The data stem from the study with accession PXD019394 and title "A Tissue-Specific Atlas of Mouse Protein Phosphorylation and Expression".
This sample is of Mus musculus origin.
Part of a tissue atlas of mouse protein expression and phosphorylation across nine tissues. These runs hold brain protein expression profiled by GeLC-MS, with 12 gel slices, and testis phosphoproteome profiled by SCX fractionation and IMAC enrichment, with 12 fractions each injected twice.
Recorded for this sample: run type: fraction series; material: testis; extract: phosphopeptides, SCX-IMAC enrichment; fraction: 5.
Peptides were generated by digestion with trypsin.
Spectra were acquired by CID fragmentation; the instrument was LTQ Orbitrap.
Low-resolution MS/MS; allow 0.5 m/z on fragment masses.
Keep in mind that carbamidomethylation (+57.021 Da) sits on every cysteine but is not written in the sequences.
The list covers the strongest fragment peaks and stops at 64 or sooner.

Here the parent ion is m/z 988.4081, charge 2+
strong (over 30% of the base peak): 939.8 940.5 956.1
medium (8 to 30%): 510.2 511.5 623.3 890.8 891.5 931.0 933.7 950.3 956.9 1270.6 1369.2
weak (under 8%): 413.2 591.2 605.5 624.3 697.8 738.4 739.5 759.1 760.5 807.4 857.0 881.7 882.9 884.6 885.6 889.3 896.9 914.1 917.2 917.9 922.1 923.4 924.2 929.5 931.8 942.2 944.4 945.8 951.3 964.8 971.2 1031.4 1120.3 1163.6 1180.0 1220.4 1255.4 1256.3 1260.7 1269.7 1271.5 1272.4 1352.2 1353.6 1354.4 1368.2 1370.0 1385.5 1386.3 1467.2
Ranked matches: {"SFENIS(ph)VDS(ph)VDLPHEK": "leaning, 80%", "S(ph)FENISVDS(ph)VDLPHEK": "doubtful, 10%", "S(ph)FENIS(ph)VDSVDLPHEK": "doubtful, 5%"}
From protein: Rho GTPase-activating protein 29 (Arhgap29, Q8CGF1); Location: 171-186; Species: Mus musculus; Neutral mass: 1974.802 Da
Fragment assignments for the first candidate: y3 = 413.2, y4 = 510.2, y5 = 623.3, y6 = 738.4, y11 = 1385.5, b5 = 591.2, b11 = 1353.6, b10-H2O = 1220.4, b11-H3PO4 = 1255.4, a8 = 944.4, prec-H3PO4++ = 939.8, b11-H3PO4 M+1 = 1256.3